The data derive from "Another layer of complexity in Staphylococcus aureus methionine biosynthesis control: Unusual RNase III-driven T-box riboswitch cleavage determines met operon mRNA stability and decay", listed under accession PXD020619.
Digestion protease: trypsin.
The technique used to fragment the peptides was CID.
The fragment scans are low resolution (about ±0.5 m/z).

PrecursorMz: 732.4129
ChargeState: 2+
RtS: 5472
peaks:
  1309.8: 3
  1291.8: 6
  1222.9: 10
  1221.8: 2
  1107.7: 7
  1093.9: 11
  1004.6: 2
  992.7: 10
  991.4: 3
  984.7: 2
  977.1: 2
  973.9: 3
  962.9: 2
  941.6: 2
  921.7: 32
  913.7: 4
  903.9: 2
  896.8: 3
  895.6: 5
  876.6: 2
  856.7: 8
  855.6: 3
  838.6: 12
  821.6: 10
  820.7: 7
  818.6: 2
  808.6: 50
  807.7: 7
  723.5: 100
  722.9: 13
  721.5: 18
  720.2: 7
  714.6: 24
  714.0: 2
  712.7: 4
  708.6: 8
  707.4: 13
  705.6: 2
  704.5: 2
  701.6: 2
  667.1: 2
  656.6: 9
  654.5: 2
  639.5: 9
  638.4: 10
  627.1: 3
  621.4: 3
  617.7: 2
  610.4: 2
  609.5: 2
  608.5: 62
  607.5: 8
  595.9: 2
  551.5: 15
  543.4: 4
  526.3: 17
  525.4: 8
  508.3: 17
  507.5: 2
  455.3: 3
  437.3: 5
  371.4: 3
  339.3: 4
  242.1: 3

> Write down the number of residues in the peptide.
14 residues in total.

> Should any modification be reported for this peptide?
Yep: a heavy SILAC label on K14.

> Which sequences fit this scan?
QLETALSIGPDAIK(+8) (99%)

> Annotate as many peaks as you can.
242.1  b2
339.3  y3
371.4  b3
437.3  y4-NH3
455.3  b4-NH3
525.4  b5-H2O
526.3  b5-NH3
543.4  b5
551.5  y5
608.5  y6
609.5  y6 13C
638.4  b6-H2O
656.6  b6
704.5  y7-NH3
721.5  y7
723.5  prec-H2O++
808.6  y8
838.6  b8-H2O
856.7  b8
895.6  b9-H2O
896.8  b9-H2O 13C
913.7  b9
921.7  y9
992.7  y10
1093.9  y11
1107.7  b11-H2O
1222.9  y12
1291.8  b13-H2O
1309.8  b13

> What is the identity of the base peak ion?
Assignment for m/z 723.5: prec-H2O++, i.e. the whole peptide after loss of water.

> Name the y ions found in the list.
y3, y5, y6, y7, y8, y9, y10, y11 and y12.

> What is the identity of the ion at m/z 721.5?
Ion y7 is the peak at m/z 721.5: the last 7 residues (IGPDAIK), charge 1+.